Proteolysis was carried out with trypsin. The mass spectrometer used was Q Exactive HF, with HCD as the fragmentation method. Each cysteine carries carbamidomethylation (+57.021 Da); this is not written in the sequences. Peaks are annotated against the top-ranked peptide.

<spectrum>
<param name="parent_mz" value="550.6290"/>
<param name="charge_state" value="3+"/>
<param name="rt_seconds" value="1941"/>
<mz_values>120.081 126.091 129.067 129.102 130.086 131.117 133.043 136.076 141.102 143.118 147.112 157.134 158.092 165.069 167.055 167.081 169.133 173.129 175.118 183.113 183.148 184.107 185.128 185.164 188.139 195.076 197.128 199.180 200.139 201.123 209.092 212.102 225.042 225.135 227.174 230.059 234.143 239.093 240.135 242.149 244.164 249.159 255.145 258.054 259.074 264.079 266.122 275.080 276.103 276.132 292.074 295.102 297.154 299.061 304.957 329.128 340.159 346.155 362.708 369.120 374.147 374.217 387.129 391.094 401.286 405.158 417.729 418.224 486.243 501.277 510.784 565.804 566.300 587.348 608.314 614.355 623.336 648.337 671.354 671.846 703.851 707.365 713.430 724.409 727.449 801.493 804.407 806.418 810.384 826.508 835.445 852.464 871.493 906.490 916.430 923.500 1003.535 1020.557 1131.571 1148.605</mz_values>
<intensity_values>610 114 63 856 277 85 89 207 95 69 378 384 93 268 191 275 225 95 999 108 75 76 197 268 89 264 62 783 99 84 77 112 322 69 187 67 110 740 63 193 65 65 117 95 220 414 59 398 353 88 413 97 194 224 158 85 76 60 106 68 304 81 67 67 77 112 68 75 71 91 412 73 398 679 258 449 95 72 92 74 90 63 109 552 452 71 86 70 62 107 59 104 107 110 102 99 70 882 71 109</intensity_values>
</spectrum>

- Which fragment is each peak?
  y1-NH3 (158.092), y1 (175.118), a2 (199.180), b2 (227.174), int. QPA (297.154), y6++ (362.708), y3 (401.286), y7-H2O++ (417.729), y7-NH3++ (418.224), y9++ (510.784), y10-H2O++ (565.804), y10-NH3++ (566.300), y5 (587.348), y11++ (648.337), y12-NH3++ (703.851), y6 (724.409), y7-NH3 (835.445), y7 (852.464), y8-NH3 (906.490), y8 (923.500), y9-NH3 (1003.535), y9 (1020.557), y10-NH3 (1131.571), y10 (1148.605)

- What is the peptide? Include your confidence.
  {"LLQM[Oxidation]QPAQHGEIIR": "near certain"}
Probably co-isolated: CNVIITQPR [z=2] - b2 (275.080), b3 (374.147), y4 (501.277), y6 (727.449), y7 (826.508)